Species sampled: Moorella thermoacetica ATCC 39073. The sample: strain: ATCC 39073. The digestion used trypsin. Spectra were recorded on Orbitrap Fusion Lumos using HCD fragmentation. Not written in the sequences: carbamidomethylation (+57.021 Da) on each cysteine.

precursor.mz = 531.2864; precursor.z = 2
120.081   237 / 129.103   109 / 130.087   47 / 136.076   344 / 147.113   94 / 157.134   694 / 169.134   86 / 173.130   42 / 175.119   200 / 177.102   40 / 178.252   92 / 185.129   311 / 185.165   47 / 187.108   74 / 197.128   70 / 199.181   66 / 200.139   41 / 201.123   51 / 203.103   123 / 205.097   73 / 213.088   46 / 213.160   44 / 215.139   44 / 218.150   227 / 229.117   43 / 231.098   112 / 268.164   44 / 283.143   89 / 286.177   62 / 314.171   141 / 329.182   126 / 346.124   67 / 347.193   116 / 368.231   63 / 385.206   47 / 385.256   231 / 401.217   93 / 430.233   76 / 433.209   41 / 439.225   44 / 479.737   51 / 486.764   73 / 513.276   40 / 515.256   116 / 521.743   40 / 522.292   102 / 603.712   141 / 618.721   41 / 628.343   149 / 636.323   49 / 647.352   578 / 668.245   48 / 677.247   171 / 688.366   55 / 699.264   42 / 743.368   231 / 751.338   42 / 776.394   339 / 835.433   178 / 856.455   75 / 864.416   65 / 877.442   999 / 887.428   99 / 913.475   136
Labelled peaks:
175.119	y1
385.256	y3
647.352	y5
776.394	y6
877.442	y7
439.225	y7++
185.129	b2
286.177	b3
368.231	y3-NH3
486.764	y8-H2O++
268.164	b3-H2O
157.134	a2
197.128	internal-LT-H2O
203.103	internal-TE-CO
213.088	internal-TE-H2O
215.139	internal-LT
231.098	internal-TE
346.124	internal-TED
120.081	F immonium
Sequence: ALTEDFPLR (confidence 98%)
Elemental formula: C48H76N12O15; Precursor mass error: +2.8 ppm; Share of listed intensity explained: 51%; Bonds covered: 5 of 8; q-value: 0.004; Observed mass: 1060.558 Da; Cleavage: one end was not made by the enzyme; Order not shown by the fragments: A1-L2, D5-F6, P7-L8